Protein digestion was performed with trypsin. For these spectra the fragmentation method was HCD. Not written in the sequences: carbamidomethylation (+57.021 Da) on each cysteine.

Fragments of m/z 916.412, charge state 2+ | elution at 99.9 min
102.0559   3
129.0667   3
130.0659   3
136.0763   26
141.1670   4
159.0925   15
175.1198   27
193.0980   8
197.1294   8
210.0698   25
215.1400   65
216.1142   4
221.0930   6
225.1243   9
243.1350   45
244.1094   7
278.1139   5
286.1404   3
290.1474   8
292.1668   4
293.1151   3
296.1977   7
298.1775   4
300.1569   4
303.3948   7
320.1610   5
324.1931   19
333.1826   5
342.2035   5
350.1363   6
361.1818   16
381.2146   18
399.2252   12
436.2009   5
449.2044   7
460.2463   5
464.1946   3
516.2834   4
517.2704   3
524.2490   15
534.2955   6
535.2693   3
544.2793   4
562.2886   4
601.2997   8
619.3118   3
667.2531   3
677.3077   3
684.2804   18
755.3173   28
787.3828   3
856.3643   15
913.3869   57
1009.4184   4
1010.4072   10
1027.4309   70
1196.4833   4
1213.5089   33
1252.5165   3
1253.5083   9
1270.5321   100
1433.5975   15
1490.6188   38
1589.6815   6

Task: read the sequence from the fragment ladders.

Precursor m/z = 916.412, charge = 2+, neutral mass = 1830.809 Da.

The y-ion series, read from the C-terminus, with a start of 19.018 (water plus a proton):
y1 175.1198: +156.1020 = R
y2 290.1474: +115.0276 = D
y3 361.1818: +71.0344 = A
y4 524.2490: +163.0672 = Y
y5 684.2804: +160.0314 = C(+57.02)
y6 755.3173: +71.0369 = A
y7 856.3643: +101.0470 = T
y8 913.3869: +57.0226 = G
y9 1027.4309: +114.0440 = N
y10 1213.5089: +186.0780 = W
y11 1270.5321: +57.0232 = G
y12 1433.5975: +163.0654 = Y
y13 1490.6188: +57.0213 = G
y14 1589.6815: +99.0627 = V
Last y ion to MH+: 242.14 = perhaps E + L/I, or K + N (order unknown)

b fragments, read from the N-terminus, starting with one proton (1.007):
b2 243.1350: +242.1277 = perhaps E + L/I, or K + N (order unknown)
b3 342.2035: +99.0685 = V
b4 399.2252: +57.0217 = G
b5 562.2886: +163.0634 = Y
b6 619.3118: +57.0232 = G

Combined: [gap 242.1277]VGYGWNGTACYADR. These steps give only the mass of each gap.

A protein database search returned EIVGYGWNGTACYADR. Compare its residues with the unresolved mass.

242.1277: EI, 242.127 by calculation
The peptide's calculated mass is 1830.800 Da.

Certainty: confident
Peak annotations:
  102.0559 a1
  136.0763 Imm-Y
  159.0925 Imm-W
  175.1198 y1
  193.0980 GY-CO internal
  215.1400 a2
  216.1142 GW-CO internal
  221.0930 GY internal
  225.1243 b2-H2O
  243.1350 b2
  244.1094 GW internal
  278.1139 GYG internal
  290.1474 y2
  320.1610 VGY internal
  324.1931 b3-H2O
  342.2035 b3
  350.1363 YAD internal
  361.1818 y3
  381.2146 b4-H2O
  399.2252 b4
  464.1946 GYGW internal
  524.2490 y4
  534.2955 a5
  544.2793 b5-H2O
  562.2886 b5
  601.2997 b6-H2O
  619.3118 b6
  667.2531 y5-NH3
  684.2804 y5
  755.3173 y6
  787.3828 b7-H2O
  856.3643 y7
  913.3869 y8
  1009.4184 y9-H2O
  1010.4072 y9-NH3
  1027.4309 y9
  1196.4833 y10-NH3
  1213.5089 y10
  1252.5165 y11-H2O
  1253.5083 y11-NH3
  1270.5321 y11
  1433.5975 y12
  1490.6188 y13
  1589.6815 y14